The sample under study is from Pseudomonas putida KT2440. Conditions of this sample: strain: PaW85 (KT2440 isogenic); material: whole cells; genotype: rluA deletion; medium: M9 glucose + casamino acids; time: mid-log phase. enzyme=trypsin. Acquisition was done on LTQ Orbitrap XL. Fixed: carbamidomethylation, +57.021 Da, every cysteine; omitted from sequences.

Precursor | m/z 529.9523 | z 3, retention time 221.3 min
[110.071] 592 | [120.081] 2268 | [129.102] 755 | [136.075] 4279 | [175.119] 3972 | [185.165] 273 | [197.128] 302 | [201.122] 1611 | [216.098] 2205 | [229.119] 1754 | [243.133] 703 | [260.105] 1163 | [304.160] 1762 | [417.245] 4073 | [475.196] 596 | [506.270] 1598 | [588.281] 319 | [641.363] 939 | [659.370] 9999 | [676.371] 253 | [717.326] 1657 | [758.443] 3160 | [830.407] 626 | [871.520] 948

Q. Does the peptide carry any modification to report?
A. Nope.

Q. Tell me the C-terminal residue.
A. Arginine [R].

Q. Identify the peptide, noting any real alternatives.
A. SQMQLELVEIIER
Match confidence: very strong
Not ruled out: none

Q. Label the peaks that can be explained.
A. 175.119 = y1, 201.122 = int VE-CO, 216.098 = b2, 229.119 = int VE, 243.133 = int LE, 260.105 = int QM, 304.160 = y2, 417.245 = y3, 475.196 = b4, 588.281 = b5, 641.363 = y5-H2O, 659.370 = y5, 717.326 = b6, 758.443 = y6, 830.407 = b7, 871.520 = y7

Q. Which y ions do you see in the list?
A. y1, y2, y3, y5, y6 and y7.